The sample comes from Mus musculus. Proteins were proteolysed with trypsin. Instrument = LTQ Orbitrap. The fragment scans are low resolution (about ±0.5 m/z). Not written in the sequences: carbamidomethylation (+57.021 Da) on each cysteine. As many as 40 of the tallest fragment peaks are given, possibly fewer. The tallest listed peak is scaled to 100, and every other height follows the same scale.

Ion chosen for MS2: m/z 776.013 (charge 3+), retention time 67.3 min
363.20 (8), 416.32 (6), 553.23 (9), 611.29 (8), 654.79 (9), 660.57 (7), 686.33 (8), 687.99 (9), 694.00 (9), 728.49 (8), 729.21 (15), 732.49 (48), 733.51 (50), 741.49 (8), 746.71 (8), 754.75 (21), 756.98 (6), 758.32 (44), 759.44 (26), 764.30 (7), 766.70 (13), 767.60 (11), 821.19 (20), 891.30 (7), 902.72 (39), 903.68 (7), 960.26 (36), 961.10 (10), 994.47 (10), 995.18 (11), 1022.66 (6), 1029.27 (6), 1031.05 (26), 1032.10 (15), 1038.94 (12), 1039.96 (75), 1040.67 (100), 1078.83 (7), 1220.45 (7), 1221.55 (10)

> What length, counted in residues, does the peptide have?
Peptide length = 19 residues.

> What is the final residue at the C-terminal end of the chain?
Lysine, K.

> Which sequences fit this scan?
SCCDYALHVDITHWNDSVK[Label:13C(6)]
Match confidence: 99%
Next best: -

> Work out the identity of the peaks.
y7 at 891.30, y9++ at 553.23, y10 at 1220.45, y11++ at 660.57, y14++ at 821.19, y15++ at 902.72, y16++ at 960.26, y17++ at 1039.96, y17+++ at 694.00, b5 at 686.33, b6 at 756.98, b10 at 1221.55, b16++ at 994.47, y17-H2O++ at 1031.05, b10++ or y10++ at 611.29, y12++ or a6 at 729.21

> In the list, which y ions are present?
y7, y9, y10, y11, y14, y15, y16 and y17.

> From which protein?
Dihydropyrimidinase-related protein 3 (Dpysl3, Q62188), residues 131 to 149.

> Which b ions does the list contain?
b5, b6, b10 and b16.